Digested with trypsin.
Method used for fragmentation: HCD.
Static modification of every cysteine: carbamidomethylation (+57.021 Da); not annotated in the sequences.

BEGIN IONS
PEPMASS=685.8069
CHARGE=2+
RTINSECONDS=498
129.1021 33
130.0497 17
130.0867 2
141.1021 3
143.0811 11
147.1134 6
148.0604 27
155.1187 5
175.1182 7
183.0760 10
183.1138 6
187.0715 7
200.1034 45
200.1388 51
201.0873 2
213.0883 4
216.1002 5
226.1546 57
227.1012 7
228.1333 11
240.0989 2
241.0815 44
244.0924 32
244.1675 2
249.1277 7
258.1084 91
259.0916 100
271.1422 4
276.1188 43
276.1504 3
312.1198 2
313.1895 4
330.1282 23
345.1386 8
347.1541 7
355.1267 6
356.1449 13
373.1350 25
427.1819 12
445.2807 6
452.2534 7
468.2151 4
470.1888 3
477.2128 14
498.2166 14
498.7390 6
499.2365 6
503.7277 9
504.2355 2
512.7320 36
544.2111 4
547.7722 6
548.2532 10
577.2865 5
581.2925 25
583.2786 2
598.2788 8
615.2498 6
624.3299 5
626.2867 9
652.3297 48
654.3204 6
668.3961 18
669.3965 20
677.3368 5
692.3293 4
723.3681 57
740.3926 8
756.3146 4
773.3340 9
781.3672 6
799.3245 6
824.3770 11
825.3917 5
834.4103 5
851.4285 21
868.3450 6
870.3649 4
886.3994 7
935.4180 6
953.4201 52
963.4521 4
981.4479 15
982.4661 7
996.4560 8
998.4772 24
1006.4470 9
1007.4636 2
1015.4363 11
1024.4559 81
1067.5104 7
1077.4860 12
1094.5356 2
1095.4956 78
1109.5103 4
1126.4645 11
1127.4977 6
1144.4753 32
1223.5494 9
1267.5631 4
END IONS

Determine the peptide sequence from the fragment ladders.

The precursor at m/z 685.8069 with charge 2+ has a neutral mass of 1369.599 Da.

Take water plus a proton (19.018) as the start and read the y series from the C-terminus:
y1 148.0604: +129.0426 = E
y2 276.1188: +128.0584 = Q
y3 347.1541: +71.0353 = A
y ion 773.3340: +426.1799 = a gap, not read here
y ion 998.4772: +225.1432 = possibly K + P (order not shown)
From the end of the y ladder to the whole peptide (MH+): 372.13 = a gap, not read here

For the b series, read from the N-terminus and start from a proton (1.007):
b ion 244.0924: +243.0851 = possibly D + Q, or E + N, or G + W (order not shown)
b ion 373.1350: +129.0426 = E
b ion 470.1888: +97.0538 = P
b ion 598.2788: +128.0900 = K
b ion 824.3770: +226.0982 = possibly E + P (order not shown)
b ion 953.4201: +129.0431 = E
b ion 1024.4559: +71.0358 = A
b ion 1095.4956: +71.0397 = A
b ion 1223.5494: +128.0538 = Q
From the last b ion to the whole peptide (MH+, less water): 129.05 = E

Partial sequence: [243.0851]EPK[226.0982]EAAQE.

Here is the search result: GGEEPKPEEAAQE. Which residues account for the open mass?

243.0851: GGE, 243.086 by calculation
226.0982: PE, 226.095 by calculation
The whole peptide comes to 1369.600 Da, against 1369.599 measured.

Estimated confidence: 99%
Ion assignments: [(130.0497, "y1-H2O"), (143.0811, "AA internal"), (148.0604, "y1"), (183.0760, "EA-H2O internal"), (187.0715, "GE internal"), (200.1034, "AQ internal"), (201.0873, "EA internal"), (216.1002, "a3"), (226.1546, "PK internal"), (227.1012, "EP internal"), (244.0924, "b3"), (258.1084, "y2-H2O"), (259.0916, "y2-NH3"), (271.1422, "AAQ internal"), (276.1188, "y2"), (330.1282, "y3-NH3"), (345.1386, "a4"), (347.1541, "y3"), (355.1267, "b4-H2O"), (356.1449, "EEP internal"), (373.1350, "b4"), (427.1819, "PEEA internal"), (452.2534, "EPKP internal"), (470.1888, "b5"), (477.2128, "b9²⁺"), (498.2166, "PEEAA internal"), (503.7277, "b10-H2O²⁺"), (512.7320, "b10²⁺"), (548.2532, "b11²⁺"), (581.2925, "PKPEE internal"), (598.2788, "b6"), (652.3297, "PKPEEA internal"), (773.3340, "y7"), (824.3770, "b8"), (935.4180, "b9-H2O"), (953.4201, "b9"), (981.4479, "y9-NH3"), (996.4560, "a10"), (998.4772, "y9"), (1006.4470, "b10-H2O"), (1024.4559, "b10"), (1077.4860, "b11-H2O"), (1095.4956, "b11"), (1109.5103, "y10-H2O"), (1223.5494, "b12")]